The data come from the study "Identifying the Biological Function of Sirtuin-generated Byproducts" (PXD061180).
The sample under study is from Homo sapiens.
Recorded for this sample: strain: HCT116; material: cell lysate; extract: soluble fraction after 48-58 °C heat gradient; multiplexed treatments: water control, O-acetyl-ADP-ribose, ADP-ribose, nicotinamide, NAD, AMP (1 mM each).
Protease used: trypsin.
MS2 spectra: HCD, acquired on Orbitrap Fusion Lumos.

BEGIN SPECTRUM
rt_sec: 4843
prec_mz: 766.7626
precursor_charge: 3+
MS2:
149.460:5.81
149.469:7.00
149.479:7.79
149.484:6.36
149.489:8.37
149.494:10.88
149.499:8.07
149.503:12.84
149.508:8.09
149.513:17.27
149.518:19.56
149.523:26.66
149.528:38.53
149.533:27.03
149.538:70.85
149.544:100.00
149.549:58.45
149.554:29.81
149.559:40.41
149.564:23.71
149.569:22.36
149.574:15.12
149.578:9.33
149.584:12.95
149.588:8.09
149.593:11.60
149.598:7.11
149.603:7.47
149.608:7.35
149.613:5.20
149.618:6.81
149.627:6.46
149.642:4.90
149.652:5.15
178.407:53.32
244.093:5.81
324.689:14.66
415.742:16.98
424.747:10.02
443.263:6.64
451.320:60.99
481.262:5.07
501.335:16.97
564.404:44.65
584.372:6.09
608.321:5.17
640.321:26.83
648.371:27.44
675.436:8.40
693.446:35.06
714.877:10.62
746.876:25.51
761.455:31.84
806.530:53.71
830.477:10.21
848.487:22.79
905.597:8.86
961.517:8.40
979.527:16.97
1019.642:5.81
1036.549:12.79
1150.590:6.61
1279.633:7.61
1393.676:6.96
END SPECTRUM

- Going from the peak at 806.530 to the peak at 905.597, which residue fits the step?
  Peak-to-peak difference 99.067; matches valine (V), residue mass 99.068.

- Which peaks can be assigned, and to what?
  y1: 451.320
b2: 501.335
y2: 564.404
b3-CH4SO: 584.372
b3: 648.371
y3-H2O: 675.436
y3: 693.446
b4: 761.455
y4: 806.530
b5-H2O: 830.477
b5: 848.487
y5: 905.597
b6-H2O: 961.517
b6: 979.527
y6: 1019.642
b7: 1036.549
b8: 1150.590
b9: 1279.633
b10: 1393.676

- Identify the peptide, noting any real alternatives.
  1. [+304.2071]-PVM[+15.9949]ISMGNENVLEIK[+304.2071] - 99%